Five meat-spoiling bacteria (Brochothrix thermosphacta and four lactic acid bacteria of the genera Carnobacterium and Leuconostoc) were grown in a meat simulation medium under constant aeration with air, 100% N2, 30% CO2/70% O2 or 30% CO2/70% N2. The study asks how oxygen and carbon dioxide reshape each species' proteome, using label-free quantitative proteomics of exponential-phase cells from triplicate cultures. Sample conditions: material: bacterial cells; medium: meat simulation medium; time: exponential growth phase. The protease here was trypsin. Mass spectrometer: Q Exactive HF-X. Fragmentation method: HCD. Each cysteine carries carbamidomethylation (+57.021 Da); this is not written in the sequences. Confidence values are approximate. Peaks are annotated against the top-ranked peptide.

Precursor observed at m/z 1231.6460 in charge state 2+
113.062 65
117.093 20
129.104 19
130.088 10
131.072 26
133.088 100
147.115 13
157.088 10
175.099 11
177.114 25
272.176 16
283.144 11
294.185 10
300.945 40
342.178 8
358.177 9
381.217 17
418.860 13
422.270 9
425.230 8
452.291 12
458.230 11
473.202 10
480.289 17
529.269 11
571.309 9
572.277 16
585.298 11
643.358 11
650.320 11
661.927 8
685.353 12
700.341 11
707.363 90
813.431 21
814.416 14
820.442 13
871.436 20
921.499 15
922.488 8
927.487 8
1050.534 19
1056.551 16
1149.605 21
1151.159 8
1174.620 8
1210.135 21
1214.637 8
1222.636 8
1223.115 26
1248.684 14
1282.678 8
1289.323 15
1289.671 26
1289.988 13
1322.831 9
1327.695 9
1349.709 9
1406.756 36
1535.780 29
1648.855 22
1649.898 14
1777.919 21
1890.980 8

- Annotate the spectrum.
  [(129.104, "y1-H2O"), (130.088, "y1-NH3"), (147.115, "y1"), (283.144, "PNA internal"), (294.185, "y2"), (358.177, "b3"), (425.230, "y3"), (458.230, "KDDV internal"), (473.202, "b4"), (572.277, "b5"), (685.353, "b6"), (707.363, "y6"), (814.416, "b7"), (820.442, "y7"), (921.499, "y8"), (927.487, "b8"), (1050.534, "y9"), (1056.551, "b9"), (1149.605, "y10"), (1174.620, "y21++"), (1222.636, "parent-H2O++"), (1223.115, "parent-NH3++"), (1248.684, "y11"), (1349.709, "y12"), (1406.756, "y13"), (1535.780, "y14"), (1648.855, "y15"), (1777.919, "y16"), (1890.980, "y17")]

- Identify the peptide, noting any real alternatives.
  - (carb)-AKDDVIEIEGTVVETLPNAMFK (confidence 90%)

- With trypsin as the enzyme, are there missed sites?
  1 (after K2).

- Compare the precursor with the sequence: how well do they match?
  Compared with the calculated m/z (1231.6278), the error amounts to +14.8 ppm.